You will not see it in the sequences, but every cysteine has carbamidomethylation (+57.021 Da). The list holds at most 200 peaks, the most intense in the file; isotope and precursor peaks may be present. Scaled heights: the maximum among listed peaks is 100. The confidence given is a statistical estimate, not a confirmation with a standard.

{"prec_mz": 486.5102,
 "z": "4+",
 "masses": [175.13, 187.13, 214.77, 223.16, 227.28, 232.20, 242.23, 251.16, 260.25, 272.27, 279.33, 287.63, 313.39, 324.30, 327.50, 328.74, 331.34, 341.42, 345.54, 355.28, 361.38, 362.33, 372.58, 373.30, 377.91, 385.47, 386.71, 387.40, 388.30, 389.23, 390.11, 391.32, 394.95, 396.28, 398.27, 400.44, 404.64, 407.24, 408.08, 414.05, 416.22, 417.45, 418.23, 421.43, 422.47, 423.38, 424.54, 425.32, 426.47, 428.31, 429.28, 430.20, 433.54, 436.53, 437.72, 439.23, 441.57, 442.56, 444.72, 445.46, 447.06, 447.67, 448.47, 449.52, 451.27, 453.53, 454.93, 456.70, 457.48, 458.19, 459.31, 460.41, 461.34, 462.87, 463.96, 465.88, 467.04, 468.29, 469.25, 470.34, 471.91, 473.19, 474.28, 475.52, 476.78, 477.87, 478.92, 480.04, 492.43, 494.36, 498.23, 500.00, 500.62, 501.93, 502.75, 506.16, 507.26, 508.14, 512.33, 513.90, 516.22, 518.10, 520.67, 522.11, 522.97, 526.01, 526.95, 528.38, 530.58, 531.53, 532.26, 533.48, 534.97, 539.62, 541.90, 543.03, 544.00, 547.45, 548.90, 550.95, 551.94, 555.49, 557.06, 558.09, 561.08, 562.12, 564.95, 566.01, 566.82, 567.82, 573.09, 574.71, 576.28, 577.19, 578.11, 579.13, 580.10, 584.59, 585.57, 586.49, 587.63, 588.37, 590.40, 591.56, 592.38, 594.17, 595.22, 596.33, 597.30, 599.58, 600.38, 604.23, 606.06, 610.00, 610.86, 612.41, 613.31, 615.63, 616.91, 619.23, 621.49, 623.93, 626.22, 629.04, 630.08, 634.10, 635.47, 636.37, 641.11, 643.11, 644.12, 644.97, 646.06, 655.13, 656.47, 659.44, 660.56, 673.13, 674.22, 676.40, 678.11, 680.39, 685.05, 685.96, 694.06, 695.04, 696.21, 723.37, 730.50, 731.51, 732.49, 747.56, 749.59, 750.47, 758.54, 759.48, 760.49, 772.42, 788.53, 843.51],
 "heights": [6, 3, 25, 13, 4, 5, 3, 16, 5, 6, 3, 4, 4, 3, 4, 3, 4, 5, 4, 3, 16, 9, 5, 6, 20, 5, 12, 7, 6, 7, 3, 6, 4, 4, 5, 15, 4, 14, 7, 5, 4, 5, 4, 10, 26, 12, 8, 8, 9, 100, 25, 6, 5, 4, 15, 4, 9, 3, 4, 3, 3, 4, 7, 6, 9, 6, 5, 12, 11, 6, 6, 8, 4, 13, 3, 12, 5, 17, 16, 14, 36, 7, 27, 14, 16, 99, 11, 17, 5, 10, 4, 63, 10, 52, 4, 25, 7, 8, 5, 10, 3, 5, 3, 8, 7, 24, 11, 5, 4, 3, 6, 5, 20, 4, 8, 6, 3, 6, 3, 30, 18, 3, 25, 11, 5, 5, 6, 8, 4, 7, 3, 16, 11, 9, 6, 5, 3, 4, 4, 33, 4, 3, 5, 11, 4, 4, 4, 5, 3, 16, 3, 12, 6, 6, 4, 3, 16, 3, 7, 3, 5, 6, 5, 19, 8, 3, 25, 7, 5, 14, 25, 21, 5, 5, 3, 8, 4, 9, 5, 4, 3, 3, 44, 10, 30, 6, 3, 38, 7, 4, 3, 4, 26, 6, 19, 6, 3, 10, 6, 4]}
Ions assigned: 175.13 y1 +R, 428.31 y4 +PVG, 471.91 y9^2+, 550.95 y11^2+ +SA, 586.49 y12^2+ +A, 643.11 y13^2+ +L, 659.44 b7, 772.42 b8 +L, 422.47 b9^2+ +A, 465.88 b10^2+ +S, 694.06 b15^2+, 758.54 b16^2+ +E, 429.28 y4 isotope, 660.56 b7 isotope
Assignment: KAAADTTLASATANVEPVGR 0.99
Chemical formula: C81H139N25O30
Calculated monoisotopic mass: 1942.0120 Da
Precursor mass error: -0.1 ppm
Explained intensity: 17%
Cleavages seen: 8 of 19
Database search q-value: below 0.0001
Protein's organism: Magallana gigas

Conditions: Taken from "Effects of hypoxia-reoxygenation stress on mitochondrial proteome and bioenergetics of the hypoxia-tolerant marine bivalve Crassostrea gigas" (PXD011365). Sample: Magallana gigas. enzyme=trypsin. Fragment masses are of low resolution, good to about 0.5 m/z.